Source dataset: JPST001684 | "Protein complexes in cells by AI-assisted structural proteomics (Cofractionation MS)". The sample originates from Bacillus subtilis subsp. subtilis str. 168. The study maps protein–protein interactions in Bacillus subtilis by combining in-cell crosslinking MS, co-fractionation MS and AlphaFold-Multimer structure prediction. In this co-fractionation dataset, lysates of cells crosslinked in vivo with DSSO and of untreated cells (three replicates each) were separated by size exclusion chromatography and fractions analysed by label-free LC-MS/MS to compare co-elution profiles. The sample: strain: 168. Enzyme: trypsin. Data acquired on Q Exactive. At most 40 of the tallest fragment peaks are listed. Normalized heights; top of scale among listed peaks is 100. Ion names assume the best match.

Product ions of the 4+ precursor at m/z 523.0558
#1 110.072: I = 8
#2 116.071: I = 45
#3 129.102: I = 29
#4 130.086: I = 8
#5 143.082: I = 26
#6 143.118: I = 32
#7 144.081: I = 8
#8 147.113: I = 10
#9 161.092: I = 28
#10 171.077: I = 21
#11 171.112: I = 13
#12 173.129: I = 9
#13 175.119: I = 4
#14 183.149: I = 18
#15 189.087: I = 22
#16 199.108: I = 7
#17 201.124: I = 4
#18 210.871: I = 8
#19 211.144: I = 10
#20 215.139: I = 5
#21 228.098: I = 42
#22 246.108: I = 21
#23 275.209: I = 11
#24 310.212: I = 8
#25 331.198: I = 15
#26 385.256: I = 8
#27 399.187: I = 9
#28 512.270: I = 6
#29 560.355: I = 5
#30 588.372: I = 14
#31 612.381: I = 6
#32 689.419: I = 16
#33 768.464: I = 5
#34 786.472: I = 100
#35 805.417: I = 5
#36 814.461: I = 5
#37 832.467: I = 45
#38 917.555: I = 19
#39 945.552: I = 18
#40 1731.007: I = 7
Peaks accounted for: no ion series assigned
First choice: none found
Neutral mass: 2088.194 Da